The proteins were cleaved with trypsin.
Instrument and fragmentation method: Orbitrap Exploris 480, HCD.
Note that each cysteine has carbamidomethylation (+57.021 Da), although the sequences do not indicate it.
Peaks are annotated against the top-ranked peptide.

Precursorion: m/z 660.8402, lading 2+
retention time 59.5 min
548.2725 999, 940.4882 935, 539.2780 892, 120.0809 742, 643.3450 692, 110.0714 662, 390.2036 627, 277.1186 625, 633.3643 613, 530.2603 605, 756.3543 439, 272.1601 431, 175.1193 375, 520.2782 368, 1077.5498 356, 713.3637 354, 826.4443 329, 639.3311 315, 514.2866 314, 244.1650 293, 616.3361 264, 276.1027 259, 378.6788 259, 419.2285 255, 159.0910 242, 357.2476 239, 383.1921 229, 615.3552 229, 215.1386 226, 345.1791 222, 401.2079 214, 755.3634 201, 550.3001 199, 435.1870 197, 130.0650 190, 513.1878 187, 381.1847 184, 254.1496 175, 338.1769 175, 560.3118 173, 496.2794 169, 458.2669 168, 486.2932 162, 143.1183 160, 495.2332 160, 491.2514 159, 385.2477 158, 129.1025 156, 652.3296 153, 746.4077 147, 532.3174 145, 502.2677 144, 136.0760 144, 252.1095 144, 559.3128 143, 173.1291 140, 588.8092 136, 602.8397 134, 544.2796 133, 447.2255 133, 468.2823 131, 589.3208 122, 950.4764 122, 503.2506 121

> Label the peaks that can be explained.
175.1193 [y1], 550.3001 [y4], 713.3637 [y5], 826.4443 [y6], 940.4882 [y7], 1077.5498 [y8], 539.2780 [y8++], 588.8092 [y9++], 381.1847 [b3], 495.2332 [b4], 652.3296 [parent-NH3++], 110.0714 [immonium H], 120.0809 [immonium F], 136.0760 [immonium Y]

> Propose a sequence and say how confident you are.
[+43.0058]-TVHNLYLFDR
Assignment confidence: 85%

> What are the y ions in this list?
y1, y4, y5, y6, y7, y8 and y9.

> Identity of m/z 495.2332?
m/z 495.2332 is due to b4, that is, the first 4 residues (TVHN), charge 1+.

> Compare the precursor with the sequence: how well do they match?
The calculated m/z equals 660.8384; accordingly, the error equals +2.7 ppm.